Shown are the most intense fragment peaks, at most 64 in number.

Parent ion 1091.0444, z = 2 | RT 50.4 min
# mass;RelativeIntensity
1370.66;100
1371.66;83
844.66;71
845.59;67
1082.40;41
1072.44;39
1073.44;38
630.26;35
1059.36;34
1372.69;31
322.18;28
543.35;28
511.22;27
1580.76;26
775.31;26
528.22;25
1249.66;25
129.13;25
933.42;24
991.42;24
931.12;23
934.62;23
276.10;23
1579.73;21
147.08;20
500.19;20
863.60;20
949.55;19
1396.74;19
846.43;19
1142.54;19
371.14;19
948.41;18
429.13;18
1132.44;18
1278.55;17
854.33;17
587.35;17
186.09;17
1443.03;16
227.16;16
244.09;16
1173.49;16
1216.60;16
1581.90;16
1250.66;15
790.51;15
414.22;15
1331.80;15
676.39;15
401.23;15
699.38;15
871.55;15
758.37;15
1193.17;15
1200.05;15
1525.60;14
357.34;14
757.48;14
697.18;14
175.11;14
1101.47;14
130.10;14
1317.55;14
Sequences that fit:
1. NAENVKEFLQSYQSPEVAK - very high
Chemical formula: C96H149N25O33 | Precursor mass error: -0.3 ppm | Share of listed intensity explained: 27% | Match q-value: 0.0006 | Residues the ladder does not order: N1-A2, E3-N4, L9-Q10, S11-Y12, P15-A18
Peak annotations: 129.13: y1-H2O, 147.08: y1, 186.09: b2, 401.23: a4, 429.13: b4, 500.19: a5, 511.22: b5-NH3, 528.22: b5, 543.35: y5, 587.35: b10(2+), 630.26: y6, 758.37: y7, 991.42: y9-NH3, 1082.40: prec-H2O(2+), 1173.49: b10, 1249.66: y11, 1250.66: y11 iso1, 1396.74: y12, 1525.60: y13

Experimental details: Proteolysis was carried out with trypsin. Mass spectrometer Orbitrap Fusion, fragmentation HCD. Fragment tolerance: 0.5 m/z.